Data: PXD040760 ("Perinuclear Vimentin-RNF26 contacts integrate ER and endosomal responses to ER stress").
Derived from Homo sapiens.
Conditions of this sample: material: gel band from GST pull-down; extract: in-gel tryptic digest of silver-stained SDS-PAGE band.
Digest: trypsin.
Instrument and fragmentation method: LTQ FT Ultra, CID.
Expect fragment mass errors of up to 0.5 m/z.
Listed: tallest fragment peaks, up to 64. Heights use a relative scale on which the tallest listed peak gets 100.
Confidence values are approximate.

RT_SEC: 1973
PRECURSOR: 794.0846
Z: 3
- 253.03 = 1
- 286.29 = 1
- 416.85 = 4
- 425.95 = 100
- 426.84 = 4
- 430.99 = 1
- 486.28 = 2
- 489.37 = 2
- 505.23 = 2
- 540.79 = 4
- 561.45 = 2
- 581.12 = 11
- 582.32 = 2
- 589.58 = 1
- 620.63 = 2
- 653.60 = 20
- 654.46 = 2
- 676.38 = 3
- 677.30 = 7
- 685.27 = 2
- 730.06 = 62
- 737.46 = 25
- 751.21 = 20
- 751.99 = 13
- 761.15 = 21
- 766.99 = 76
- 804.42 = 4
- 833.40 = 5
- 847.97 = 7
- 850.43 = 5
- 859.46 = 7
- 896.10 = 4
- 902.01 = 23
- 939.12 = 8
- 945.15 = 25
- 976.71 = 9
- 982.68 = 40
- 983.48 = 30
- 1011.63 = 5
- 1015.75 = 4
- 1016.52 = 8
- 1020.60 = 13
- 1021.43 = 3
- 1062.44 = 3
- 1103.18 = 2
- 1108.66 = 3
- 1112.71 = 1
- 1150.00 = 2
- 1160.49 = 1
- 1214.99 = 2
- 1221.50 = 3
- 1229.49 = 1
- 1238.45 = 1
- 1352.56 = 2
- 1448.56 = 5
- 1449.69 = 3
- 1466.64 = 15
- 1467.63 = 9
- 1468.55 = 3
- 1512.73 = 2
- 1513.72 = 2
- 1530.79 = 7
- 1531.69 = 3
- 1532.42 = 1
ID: ERAEISM[Oxidation]LEGAVLDIRYGVSR 0.99
Mods: oxidation on M7
Mass error: +4.3 ppm
Explained intensity: 31%
Cleavages seen: 7 of 20
Source protein: Glutathione S-transferase class-mu 26 kDa isozyme (P08515)
Organism: Schistosoma japonicum
Precursor neutral mass: 2379.232 Da
Annotation: 737.46 -> y6; 850.43 -> y7; 425.95 -> y7++; 653.60 -> y12++; 847.97 -> y15++; 751.21 -> y20+++; 486.28 -> b4; 833.40 -> b7; 1530.79 -> b14; 939.12 -> y17-H2O++; 1512.73 -> b14-H2O; 1531.69 -> b14 isotope